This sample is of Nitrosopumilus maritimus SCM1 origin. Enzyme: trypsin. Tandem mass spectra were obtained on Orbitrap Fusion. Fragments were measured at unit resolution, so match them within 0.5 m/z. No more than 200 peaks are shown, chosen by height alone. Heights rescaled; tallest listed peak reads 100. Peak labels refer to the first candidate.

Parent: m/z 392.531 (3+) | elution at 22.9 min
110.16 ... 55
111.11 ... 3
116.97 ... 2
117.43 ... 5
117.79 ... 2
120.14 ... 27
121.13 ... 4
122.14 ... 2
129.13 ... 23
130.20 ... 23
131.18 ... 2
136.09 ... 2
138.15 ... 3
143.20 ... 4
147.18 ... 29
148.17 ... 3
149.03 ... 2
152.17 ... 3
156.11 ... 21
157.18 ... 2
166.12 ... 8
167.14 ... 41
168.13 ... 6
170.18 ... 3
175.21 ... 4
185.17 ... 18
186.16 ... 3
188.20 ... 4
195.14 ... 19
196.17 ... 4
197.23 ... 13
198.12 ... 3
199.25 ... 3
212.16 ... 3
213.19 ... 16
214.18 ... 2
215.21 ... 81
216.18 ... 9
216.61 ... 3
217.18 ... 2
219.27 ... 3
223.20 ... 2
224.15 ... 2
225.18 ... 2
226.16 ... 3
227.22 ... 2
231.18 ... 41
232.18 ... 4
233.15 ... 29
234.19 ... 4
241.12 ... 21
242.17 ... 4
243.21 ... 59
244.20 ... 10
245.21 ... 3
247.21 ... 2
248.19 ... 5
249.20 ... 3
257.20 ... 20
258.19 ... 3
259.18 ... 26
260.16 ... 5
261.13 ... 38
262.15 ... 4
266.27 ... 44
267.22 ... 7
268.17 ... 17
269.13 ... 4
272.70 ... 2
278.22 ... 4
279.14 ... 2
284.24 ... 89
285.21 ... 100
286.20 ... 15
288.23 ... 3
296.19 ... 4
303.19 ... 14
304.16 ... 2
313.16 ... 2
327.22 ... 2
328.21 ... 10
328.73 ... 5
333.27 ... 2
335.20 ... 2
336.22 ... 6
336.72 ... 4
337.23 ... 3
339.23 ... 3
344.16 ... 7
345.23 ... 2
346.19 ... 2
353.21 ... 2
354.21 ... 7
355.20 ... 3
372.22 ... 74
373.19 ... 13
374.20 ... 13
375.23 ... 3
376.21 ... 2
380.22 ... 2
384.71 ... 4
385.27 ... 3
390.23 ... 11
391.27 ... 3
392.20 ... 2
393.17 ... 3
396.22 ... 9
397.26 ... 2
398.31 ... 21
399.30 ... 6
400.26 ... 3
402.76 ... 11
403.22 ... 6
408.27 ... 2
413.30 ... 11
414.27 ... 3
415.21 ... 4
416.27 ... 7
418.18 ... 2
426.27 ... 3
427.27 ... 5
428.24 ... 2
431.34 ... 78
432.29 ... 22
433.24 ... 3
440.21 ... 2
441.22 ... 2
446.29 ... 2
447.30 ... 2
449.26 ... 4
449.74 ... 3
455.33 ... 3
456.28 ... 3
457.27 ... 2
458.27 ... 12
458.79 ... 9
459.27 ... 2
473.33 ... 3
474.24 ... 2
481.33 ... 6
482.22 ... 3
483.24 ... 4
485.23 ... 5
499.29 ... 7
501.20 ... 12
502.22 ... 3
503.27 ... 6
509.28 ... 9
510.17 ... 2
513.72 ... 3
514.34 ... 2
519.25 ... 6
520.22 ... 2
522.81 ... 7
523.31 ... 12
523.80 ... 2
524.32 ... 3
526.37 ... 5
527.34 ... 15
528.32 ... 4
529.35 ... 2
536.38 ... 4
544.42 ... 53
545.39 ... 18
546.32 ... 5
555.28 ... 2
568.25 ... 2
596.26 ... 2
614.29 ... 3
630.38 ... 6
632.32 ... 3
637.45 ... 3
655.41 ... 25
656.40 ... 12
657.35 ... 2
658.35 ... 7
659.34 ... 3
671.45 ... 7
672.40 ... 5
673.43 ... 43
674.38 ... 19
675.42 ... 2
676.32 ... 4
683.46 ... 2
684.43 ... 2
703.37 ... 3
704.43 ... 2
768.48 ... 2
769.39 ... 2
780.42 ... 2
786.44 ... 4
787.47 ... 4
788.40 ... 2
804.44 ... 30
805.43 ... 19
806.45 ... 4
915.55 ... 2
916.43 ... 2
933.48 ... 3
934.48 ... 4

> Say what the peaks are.
147.18: y1; 284.24: y2; 431.34: y3; 544.42: y4; 673.43: y5; 804.44: y6; 402.76: y6++; 933.48: y7; 243.21: b2; 372.22: b3; 503.27: b4; 632.32: b5; 129.13: y1-H2O; 266.27: y2-H2O; 413.30: y3-H2O; 527.34: y4-NH3; 655.41: y5-H2O; 215.21: a2; 110.16: Imm-H; 120.14: Imm-F; 432.29: y3 iso1; 528.32: y4-NH3 iso1; 545.39: y4 iso1; 656.40: y5-H2O iso1; 674.38: y5 iso1; 805.43: y6 iso1

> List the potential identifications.
LEEMEIFHK
ID confidence: 99%

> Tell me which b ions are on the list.
b2, b3, b4 and b5.

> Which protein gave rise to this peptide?
GDP-mannose 4,6-dehydratase (gmd, A9A1S9), residues 43 to 51.

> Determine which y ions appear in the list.
y1, y2, y3, y4, y5, y6 and y7.

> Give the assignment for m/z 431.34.
That peak, m/z 431.34, is y3: the last 3 residues (FHK), charge 1+.